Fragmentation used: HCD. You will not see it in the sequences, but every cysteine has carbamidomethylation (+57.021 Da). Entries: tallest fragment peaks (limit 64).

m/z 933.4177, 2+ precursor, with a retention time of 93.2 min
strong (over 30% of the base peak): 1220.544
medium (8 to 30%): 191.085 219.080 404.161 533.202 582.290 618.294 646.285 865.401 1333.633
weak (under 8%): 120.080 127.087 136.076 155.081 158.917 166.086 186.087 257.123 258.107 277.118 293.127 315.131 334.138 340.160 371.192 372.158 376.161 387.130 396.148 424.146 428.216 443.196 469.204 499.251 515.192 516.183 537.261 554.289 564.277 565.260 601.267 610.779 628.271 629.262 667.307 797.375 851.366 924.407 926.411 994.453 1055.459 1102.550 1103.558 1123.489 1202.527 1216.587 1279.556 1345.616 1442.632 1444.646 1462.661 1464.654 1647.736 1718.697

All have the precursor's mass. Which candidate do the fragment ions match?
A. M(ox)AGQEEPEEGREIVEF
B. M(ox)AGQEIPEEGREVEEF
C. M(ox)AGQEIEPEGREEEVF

B fits best. Counting the matched b and y ions gives 8 for A, 15 for B and 13 for C.

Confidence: 99%
Explained peaks:
166.086  y(1)
865.401  y(7)
994.453  y(8)
1123.489  y(9)
1220.544  y(10)
610.779  y(10)^2+
1333.633  y(11)
667.307  y(11)^2+
1462.661  y(12)
1647.736  y(14)
219.080  b(2)
404.161  b(4)
533.202  b(5)
646.285  b(6)
1442.632  b(13)
277.118  y(2)-18
1202.527  y(10)-18
1444.646  y(12)-18
155.081  b(2)-64
340.160  b(4)-64
387.130  b(4)-17
469.204  b(5)-64
515.192  b(5)-18
516.183  b(5)-17
582.290  b(6)-64
628.271  b(6)-18
629.262  b(6)-17
191.085  a(2)
618.294  a(6)
924.407  precursor-18^2+
186.087  int. GQ
257.123  int. AGQ
258.107  int. QE
315.131  int. GQE
371.192  int. QEI
428.216  int. GQEI
120.080  Imm-F